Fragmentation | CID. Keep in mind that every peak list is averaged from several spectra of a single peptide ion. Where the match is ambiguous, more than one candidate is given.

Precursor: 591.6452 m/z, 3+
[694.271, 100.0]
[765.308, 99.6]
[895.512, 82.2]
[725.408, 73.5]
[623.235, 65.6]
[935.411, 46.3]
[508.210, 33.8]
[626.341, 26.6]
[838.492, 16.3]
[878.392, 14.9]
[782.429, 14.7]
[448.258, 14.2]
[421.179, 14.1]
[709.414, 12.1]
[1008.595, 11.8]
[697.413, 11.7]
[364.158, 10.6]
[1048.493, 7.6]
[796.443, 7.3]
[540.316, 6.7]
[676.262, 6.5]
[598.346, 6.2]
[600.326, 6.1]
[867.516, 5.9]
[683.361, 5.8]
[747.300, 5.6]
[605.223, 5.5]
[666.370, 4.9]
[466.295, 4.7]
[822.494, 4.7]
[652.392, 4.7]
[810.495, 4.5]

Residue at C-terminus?
Lysine, i.e. K.

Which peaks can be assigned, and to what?
y3 (364.158); y4 (421.179); b9^2+ (448.258); int(PVVIG) (466.295); y5 (508.210); b11^2+ (540.316); a6 (598.346); y6-18 (605.223); y6 (623.235); b6 (626.341); y7-18 (676.262); y7 (694.271); a7 (697.413); b7 (725.408); y8-18 (747.300); y8 (765.308); a8 (810.495); b8 (838.492); a9 (867.516); y9 (878.392); b9 (895.512); y10 (935.411); b10 (1008.595); y11 (1048.493)

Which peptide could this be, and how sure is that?
SVDKPVVIGLAADSGC[Carbamidomethyl]GK
Chance of being right: 0.99
Other candidates: none close